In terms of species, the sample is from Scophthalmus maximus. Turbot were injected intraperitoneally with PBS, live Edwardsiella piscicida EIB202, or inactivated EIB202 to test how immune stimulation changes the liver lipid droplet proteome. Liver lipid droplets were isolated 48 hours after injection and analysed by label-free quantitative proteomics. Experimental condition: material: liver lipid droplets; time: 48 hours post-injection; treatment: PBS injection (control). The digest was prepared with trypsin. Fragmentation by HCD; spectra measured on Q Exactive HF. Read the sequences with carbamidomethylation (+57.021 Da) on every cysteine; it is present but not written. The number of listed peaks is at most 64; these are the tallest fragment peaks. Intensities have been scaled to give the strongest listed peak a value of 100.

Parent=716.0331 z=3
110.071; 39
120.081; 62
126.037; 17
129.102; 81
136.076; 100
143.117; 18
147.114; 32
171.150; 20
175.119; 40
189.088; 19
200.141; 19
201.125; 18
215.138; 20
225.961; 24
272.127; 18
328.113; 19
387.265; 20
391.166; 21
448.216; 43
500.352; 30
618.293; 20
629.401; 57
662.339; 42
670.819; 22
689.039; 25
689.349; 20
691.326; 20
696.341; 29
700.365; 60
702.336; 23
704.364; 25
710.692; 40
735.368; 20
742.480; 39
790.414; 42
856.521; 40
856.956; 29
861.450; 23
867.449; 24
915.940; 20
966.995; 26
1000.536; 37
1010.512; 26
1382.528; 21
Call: KKDPEGPFDM[Oxidation]ENLELLVR (prob. 0.90)
Elemental formula: C94H152N24O31S
Calculated monoisotopic mass: 2145.0776 Da
Mass error: -0.1 ppm
Share of listed intensity explained: 29%
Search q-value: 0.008
Peak assignments: 120.08 (F immonium) | 129.10 (b2^2) | 175.12 (y1) | 387.27 (y3) | 500.35 (y4) | 629.40 (y5) | 689.35 (y11-17^2) | 735.37 (b7-17) | 742.48 (y6) | 856.52 (y7)